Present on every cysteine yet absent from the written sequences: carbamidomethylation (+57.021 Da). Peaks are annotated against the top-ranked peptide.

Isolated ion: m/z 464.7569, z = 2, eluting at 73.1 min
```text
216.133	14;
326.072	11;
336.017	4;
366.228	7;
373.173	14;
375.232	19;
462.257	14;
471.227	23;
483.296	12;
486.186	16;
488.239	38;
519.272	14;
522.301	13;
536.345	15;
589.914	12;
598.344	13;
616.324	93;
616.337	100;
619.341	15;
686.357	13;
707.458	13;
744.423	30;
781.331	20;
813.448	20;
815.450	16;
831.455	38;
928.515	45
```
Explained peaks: 462.257 [y4+]; 519.272 [y5+ +G]; 616.324 [y6+ +P]; 744.423 [y7+ +K]; 831.455 [y8+ +S]; 813.448 [y8-H2O+]; 373.173 [internal GLSD]
Assignment: PSKPGLSDK
Est. probability: 99%
Chemical formula: C40H69N11O14; Calculated monoisotopic mass: 927.5025 Da; Bonds covered: 5 of 8; Precursor neutral mass: 927.499 Da

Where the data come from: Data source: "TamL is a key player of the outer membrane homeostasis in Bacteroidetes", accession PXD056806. The sample material stems from Flavobacterium johnsoniae. Recorded for this sample: medium: CYE medium. Digestion: trypsin. Spectra were acquired on timsTOF Pro.